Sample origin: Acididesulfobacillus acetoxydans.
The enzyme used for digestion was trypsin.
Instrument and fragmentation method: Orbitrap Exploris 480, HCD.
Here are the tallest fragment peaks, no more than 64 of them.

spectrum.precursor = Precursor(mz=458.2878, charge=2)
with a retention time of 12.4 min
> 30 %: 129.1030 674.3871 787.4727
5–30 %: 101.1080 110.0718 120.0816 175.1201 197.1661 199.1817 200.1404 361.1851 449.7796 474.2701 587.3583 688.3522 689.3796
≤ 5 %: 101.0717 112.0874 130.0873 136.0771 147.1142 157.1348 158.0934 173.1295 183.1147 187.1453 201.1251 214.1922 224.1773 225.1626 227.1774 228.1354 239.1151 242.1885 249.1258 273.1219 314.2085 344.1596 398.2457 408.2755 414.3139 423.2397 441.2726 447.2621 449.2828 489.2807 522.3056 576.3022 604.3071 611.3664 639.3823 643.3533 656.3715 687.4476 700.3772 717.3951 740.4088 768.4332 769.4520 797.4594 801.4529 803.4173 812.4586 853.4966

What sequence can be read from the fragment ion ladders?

The neutral mass is 914.561 Da for the 2+ precursor at m/z 458.2878.

y series, C-terminal end first, starting from the mass of water plus a proton (19.018):
y1 175.1201: +156.1023 = R
y ion 361.1851: +186.0650 = a gap consistent with W, or A + D, or E + G
y ion 474.2701: +113.0850 = L/I
y ion 587.3583: +113.0882 = L/I
y ion 674.3871: +87.0288 = S
y ion 787.4727: +113.0856 = L/I
Between the last y ion and the whole peptide (MH+): 128.10 = K

These steps get as far as KLSLL[gap 186.0650]R, leaving the gaps open. Leu and Ile weigh the same, so both are written L.

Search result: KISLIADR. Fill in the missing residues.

The gap of 186.0650 is AD, calculated 186.064.
Calculated mass 914.555 Da; observed 914.561 Da.

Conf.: high
Explained peaks: 674.3871 -> y(6)+; 787.4727 -> y(7)+; 175.1201 -> y(1)+; 474.2701 -> y(4)+; 587.3583 -> y(5)+; 199.1817 -> int(LI-CO); 101.1080 -> a(1)+; 361.1851 -> y(3)+; 242.1885 -> b(2)+; 214.1922 -> a(2)+; 201.1251 -> int(IS); 224.1773 -> b(2)-H2O+; 656.3715 -> y(6)-H2O+; 227.1774 -> int(LI); 344.1596 -> y(3)-NH3+; 225.1626 -> b(2)-NH3+; 183.1147 -> int(IS-H2O); 449.2828 -> parent-H2O++; 273.1219 -> y(2)-NH3+; 112.0874 -> imm R-NH3; 158.0934 -> y(1)-NH3+; 314.2085 -> int(ISL); 173.1295 -> int(IS-CO)
Probably mixed in: HTLAVLEGRPGPK, charge 3, m/z 458.94; its peaks: 147.1142 -> y(1)+; 239.1151 -> b(2)+; 398.2457 -> y(4)+; 423.2397 -> b(4)+; 522.3056 -> b(5)+; 611.3664 -> y(6)+; 740.4088 -> y(7)+; 853.4966 -> y(8)+